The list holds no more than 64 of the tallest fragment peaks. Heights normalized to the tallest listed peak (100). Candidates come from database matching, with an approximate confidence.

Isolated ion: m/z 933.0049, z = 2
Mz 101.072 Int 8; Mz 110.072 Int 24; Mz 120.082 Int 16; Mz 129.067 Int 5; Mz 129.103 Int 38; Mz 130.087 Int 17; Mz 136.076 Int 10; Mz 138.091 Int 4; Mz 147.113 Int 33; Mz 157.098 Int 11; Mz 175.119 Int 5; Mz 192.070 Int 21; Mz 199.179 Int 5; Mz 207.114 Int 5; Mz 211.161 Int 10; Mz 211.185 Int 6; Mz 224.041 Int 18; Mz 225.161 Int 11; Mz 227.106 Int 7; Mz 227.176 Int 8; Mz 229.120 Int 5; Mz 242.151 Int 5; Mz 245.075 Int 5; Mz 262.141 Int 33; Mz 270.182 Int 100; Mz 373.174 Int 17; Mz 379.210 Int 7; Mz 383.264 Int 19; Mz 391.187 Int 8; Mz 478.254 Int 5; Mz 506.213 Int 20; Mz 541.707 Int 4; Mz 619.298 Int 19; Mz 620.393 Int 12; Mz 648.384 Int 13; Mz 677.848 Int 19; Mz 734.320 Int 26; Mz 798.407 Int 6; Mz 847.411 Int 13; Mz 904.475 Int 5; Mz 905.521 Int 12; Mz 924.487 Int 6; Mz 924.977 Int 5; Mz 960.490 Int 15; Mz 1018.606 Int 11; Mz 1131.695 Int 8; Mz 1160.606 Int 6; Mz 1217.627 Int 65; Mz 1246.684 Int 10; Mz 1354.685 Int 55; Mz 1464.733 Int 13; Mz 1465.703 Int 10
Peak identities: 147.11 y1 +K, 262.14 y2 +D, 391.19 y3 +E, 506.21 y4 +D, 619.30 y5 +L, 734.32 y6 +D, 847.41 y7 +L, 960.49 y8 +L, 1160.61 y10 +SI, 1217.63 y11 +G, 1354.69 y12 +H, 677.85 y12++, 157.10 b2 +GV, 270.18 b3 +I, 383.26 b4 +L, 648.38 b6 +QH, 905.52 b9 +GSI, 1018.61 b10 +L, 1131.70 b11 +L, 130.09 y1-NH3, 373.17 y3-H2O, 1464.73 y13-H2O, 1465.70 y13-NH3, 129.10 a2, 620.39 a6, 924.49 precursor-NH3++, 199.18 internal IL-CO, 227.18 internal IL, 229.12 internal LD, 242.15 internal LQ, 245.08 internal DE, 379.21 internal LQH, 101.07 Imm-Q, 110.07 Imm-H
Possible identities: {"GVILQHGSILLDLDEDK": "near certain"}
Modified residues: none; Chemical formula: C82H137N21O28; Theoretical neutral mass: 1863.9942 Da; Precursor error: +0.6 ppm; Explained intensity: 81%; Cleavages seen: 14 of 16; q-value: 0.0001; Measured neutral mass: 1863.995 Da; Order taken from the database: G1-V2, S8-I9

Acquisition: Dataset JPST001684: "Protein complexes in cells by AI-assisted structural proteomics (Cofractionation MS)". The sample was sourced from Bacillus subtilis subsp. subtilis str. 168. Sample conditions: strain: 168. Proteins were cut into peptides with trypsin. MS instrument: Q Exactive.